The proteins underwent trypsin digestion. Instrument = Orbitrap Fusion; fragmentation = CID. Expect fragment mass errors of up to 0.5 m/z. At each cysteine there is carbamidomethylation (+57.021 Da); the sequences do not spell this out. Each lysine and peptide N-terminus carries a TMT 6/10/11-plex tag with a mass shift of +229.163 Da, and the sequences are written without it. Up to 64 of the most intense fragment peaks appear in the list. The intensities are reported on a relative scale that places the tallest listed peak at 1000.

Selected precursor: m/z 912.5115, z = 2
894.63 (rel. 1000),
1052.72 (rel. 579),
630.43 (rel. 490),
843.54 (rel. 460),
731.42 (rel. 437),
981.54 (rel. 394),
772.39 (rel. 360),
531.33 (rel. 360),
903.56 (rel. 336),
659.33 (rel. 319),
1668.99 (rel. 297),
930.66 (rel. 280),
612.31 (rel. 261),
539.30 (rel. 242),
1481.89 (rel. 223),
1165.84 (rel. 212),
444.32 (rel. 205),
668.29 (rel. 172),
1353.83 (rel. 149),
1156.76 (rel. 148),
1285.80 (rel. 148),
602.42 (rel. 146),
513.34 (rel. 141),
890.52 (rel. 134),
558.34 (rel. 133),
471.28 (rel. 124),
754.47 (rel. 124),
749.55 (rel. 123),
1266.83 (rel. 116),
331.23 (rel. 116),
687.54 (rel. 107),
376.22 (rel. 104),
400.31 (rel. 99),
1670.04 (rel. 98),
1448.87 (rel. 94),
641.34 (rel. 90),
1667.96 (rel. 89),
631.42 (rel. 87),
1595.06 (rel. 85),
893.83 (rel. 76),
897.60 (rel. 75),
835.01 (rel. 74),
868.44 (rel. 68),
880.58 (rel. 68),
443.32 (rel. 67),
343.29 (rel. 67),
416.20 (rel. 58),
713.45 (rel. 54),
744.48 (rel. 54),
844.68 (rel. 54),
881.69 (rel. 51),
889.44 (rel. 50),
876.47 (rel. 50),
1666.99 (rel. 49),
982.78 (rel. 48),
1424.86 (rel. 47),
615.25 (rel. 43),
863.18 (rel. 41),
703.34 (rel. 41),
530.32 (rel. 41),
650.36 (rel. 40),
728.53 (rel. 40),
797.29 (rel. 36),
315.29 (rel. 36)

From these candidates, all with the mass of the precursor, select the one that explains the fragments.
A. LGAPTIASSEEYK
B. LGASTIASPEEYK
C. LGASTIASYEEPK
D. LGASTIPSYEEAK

Result: B, LGASTIASPEEYK. In terms of matched b and y ions, the counts are 13 for A, 23 for B, 20 for C and 15 for D.

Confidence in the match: 99%
Peaks accounted for: a1 (315.29), b1 (343.29), y1 (376.22), b2 (400.31), a3 (443.32), b3 (471.28), a4 (530.32), y2 (539.30), b4 (558.34), b5-H2O (641.34), y3-H2O (650.36), b5 (659.33), y3 (668.29), a6 (744.48), b6-H2O (754.47), b6 (772.39), y4 (797.29), b7 (843.54), b7 13C (844.68), y5-H2O (876.47), y5 (894.63), prec-H2O^2+ (903.56), b8 (930.66), y6 (981.54), y7 (1052.72), b10 (1156.76), y8 (1165.84), y9 (1266.83), b11 (1285.80), y10 (1353.83), y11 (1424.86), b12 (1448.87), y12 (1481.89)